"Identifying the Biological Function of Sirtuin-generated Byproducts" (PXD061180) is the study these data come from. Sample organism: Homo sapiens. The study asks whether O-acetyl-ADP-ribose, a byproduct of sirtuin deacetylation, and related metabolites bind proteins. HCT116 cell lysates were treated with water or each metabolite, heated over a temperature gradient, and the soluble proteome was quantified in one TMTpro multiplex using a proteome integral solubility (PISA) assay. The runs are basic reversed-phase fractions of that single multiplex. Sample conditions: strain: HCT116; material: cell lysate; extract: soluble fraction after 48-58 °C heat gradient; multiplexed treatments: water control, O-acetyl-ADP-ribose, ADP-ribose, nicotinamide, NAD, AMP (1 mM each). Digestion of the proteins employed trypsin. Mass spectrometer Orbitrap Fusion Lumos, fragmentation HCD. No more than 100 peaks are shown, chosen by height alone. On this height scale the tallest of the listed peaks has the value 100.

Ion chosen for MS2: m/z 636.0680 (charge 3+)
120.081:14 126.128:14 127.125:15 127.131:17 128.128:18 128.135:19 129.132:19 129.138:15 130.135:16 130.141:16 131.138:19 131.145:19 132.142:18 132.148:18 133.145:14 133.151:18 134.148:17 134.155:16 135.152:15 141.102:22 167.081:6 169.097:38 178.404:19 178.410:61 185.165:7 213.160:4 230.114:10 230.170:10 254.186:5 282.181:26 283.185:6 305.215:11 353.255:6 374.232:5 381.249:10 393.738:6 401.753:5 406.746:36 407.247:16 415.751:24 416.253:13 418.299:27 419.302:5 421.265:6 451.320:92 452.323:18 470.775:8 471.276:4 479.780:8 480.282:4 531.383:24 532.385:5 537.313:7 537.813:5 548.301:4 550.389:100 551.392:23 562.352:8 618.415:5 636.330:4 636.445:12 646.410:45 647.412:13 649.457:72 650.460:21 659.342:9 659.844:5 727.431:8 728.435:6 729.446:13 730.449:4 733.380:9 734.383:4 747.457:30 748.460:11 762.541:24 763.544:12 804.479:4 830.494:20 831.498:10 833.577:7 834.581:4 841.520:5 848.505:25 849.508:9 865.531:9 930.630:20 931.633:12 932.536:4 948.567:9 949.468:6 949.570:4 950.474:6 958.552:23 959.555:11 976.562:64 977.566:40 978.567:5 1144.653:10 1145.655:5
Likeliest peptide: [TMTpro]-LLDTTQPAIVVK[TMTpro]
P(correct): 99%
Modifications: a TMTpro tag on the N-terminus and a TMTpro tag on K12
Mass error: +1.3 ppm
Intensity explained: 77%
Bonds covered: 11 of 11
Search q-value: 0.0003
Protein match: F-box only protein 2 (FBXO2, Q9UK22)
Location: 193-204
Protein's organism: Homo sapiens
Precursor neutral mass: 1905.182 Da
Specificity: one end was not made by the enzyme
Order taken from the database: none
What each peak is: reporter = 126.128 | reporter = 127.125 | reporter = 127.131 | reporter = 128.128 | reporter = 128.135 | reporter = 129.132 | reporter = 129.138 | reporter = 130.135 | reporter = 130.141 | reporter = 131.138 | reporter = 131.145 | reporter = 132.142 | reporter = 132.148 | reporter = 133.145 | reporter = 133.151 | reporter = 134.148 | reporter = 134.155 | reporter = 135.152 | internal PA-CO = 141.102 | internal PA = 169.097 | internal IV-CO = 185.165 | internal IV = 213.160 | internal TQ = 230.114 | internal PAI = 282.181 | internal PAI M+1 = 283.185 | cleaved tag = 305.215 | internal PAIV = 381.249 | b1 = 418.299 | b1 M+1 = 419.302 | y1 = 451.320 | y1 M+1 = 452.323 | b2 = 531.383 | b2 M+1 = 532.385 | y2 = 550.389 | y2 M+1 = 551.392 | a3 = 618.415 | b3 = 646.410 | b3 M+1 = 647.412 | y3 = 649.457 | y3 M+1 = 650.460 | b4-H2O = 729.446 | b4-H2O M+1 = 730.449 | b4 = 747.457 | b4 M+1 = 748.460 | y4 = 762.541 | y4 M+1 = 763.544 | b5-H2O = 830.494 | b5-H2O M+1 = 831.498 | y5 = 833.577 | y5 M+1 = 834.581 | b5 = 848.505 | b5 M+1 = 849.508 | y6 = 930.630 | y6 M+1 = 931.633 | a6 = 948.567 | a6 M+1 = 949.570 | b6-H2O = 958.552 | b6-H2O M+1 = 959.555 | b6 = 976.562 | b6 M+1 = 977.566 | b6 M+2 = 978.567 | b8 = 1144.653 | b8 M+1 = 1145.655